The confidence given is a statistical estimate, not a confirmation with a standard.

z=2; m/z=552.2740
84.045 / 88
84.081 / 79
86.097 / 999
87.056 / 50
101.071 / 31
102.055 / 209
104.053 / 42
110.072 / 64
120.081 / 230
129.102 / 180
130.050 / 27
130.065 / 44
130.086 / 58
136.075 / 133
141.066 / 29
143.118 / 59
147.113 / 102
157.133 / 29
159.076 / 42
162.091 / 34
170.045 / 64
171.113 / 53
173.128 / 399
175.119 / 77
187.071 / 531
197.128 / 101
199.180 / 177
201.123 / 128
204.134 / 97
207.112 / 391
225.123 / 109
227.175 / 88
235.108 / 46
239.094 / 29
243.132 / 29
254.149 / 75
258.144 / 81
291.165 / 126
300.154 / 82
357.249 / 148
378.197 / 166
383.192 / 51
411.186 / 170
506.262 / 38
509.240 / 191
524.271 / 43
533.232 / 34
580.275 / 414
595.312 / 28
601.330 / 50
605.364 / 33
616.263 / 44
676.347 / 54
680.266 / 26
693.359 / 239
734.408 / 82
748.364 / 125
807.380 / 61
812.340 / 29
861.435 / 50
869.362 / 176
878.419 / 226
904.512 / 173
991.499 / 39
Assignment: [Gln->pyro-Glu]-QLGELAMSSGK
Estimated probability: 99%
Modifications: cyclisation to pyroglutamate on the N-terminus
Chemical formula: C46H78N12O17S
Monoisotopic mass: 1102.5329 Da
Measured neutral mass: 1102.533 Da
Peak assignments:
a1 84.045
K-NH3 immonium 84.081
L/I immonium 86.097
Q immonium 101.071
E immonium 102.055
M immonium 104.053
y1-H2O 129.102
y1-NH3 130.086
internal LG-CO 143.118
y1 147.113
internal GE-CO 159.076
internal LG 171.113
internal GE 187.071
a2 197.128
y2 204.134
b2-H2O 207.112
b2 225.123
internal EL 243.132
a3 254.149
y3 291.165
internal LGE 300.154
y4 378.197
a4 383.192
b4 411.186
b5-H2O 506.262
y5 509.240
b5 524.271
y6 580.275
b6 595.312
y7 693.359
Probable second peptide in the scan: SLGIEFTPIK, 2+, precursor 552.82. Ions: b2 201.123, b3 258.144, y3 357.249, y5 605.364, y6 734.408, y8 904.512

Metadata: This one is from Arabidopsis thaliana. Conditions of this sample: material: seedlings; time: 8 days growth, 6 h biotin labelling; medium: liquid medium; extract: streptavidin-purified biotinylated proteins, on-bead trypsin digest. The protease here was trypsin. Mass spectrometer: Q Exactive Plus.